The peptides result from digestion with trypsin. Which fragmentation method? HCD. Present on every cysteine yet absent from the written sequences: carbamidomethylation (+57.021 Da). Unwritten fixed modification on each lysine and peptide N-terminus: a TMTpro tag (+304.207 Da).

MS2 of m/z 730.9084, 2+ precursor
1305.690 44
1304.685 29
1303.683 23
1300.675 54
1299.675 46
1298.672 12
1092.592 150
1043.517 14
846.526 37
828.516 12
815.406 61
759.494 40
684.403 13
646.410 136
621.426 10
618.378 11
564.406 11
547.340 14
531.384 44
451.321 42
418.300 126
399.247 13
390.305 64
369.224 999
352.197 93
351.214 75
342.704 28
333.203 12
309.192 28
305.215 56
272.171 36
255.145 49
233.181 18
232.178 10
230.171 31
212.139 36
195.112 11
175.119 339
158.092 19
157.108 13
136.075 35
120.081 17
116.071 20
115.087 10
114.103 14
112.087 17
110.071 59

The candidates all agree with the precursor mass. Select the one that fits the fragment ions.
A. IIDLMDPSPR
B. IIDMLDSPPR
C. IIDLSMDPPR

Choice C, IIDLSMDPPR. The number of matched b and y ions is 8 for A, 9 for B and 11 for C.

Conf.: firm, 99%
Assigned peaks:
ion	m/z
imm(R-NH3)	112.09
y1-H2O	157.11
y1-NH3	158.09
y1	175.12
internal-PP	195.11
y2-NH3	255.15
y2	272.17
whole tag	305.22
y3-H2O	351.21
y3-NH3	352.20
y3	369.22
a1	390.31
b1	418.30
b2	531.38
b3	646.41
b4	759.49
y7	815.41
b5-H2O	828.52
b5	846.53
y9	1043.52
b7	1092.59